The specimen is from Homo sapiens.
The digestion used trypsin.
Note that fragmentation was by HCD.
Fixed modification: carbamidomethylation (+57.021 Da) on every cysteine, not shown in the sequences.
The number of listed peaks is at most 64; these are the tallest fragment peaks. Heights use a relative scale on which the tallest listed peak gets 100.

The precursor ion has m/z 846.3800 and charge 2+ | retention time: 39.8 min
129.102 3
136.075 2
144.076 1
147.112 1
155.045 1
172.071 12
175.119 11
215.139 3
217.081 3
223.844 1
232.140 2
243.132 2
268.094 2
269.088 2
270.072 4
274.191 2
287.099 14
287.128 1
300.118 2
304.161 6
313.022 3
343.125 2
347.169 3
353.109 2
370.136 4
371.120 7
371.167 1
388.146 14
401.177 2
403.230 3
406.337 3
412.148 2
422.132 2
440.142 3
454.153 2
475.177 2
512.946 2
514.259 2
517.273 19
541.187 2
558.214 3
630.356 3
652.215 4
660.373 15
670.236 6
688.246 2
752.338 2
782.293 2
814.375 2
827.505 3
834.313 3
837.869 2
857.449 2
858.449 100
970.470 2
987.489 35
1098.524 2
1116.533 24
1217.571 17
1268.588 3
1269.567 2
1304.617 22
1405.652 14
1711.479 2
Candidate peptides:
#1 NGDTSTEEPMLNVQ[+0.9840]R - 0.99
Modifications: deamidation on Q14
Monoisotopic mass: 1690.7468 Da
Error: -0.8 ppm
Explained intensity: 78%
Precursor neutral mass: 1690.745 Da
Residues the ladder does not order: N1-G2, P9-M10
Peak identities:
129.102 3 ?
136.075 2 ?
144.076 1 a2
147.112 1 ?
155.045 1 b2-NH3
172.071 12 b2
175.119 11 y1
215.139 3 ?
217.081 3 internal DT
223.844 1 ?
232.140 2 ?
243.132 2 ?
268.094 2 ?
269.088 2 b3-H2O
270.072 4 b3-NH3
274.191 2 ?
287.099 14 b3
287.128 1 ?
300.118 2 ?
304.161 6 y2
313.022 3 ?
343.125 2 ?
347.169 3 ?
353.109 2 ?
370.136 4 b4-H2O
371.120 7 b4-NH3
371.167 1 ?
388.146 14 b4
401.177 2 ?
403.230 3 y3
406.337 3 ?
412.148 2 ?
422.132 2 ?
440.142 3 ?
454.153 2 ?
475.177 2 b5
512.946 2 ?
514.259 2 ?
517.273 19 y4
541.187 2 ?
558.214 3 b6-H2O
630.356 3 y5
652.215 4 ?
660.373 15 ?
670.236 6 ?
688.246 2 b7-NH3
752.338 2 y13-NH3^2+
782.293 2 ?
814.375 2 ?
827.505 3 ?
834.313 3 b8
837.869 2 parent-NH3^2+
857.449 2 ?
858.449 100 y7
970.470 2 y8-NH3
987.489 35 y8
1098.524 2 y9-H2O
1116.533 24 y9
1217.571 17 y10
1268.588 3 ?
1269.567 2 ?
1304.617 22 y11
1405.652 14 y12
1711.479 2 ?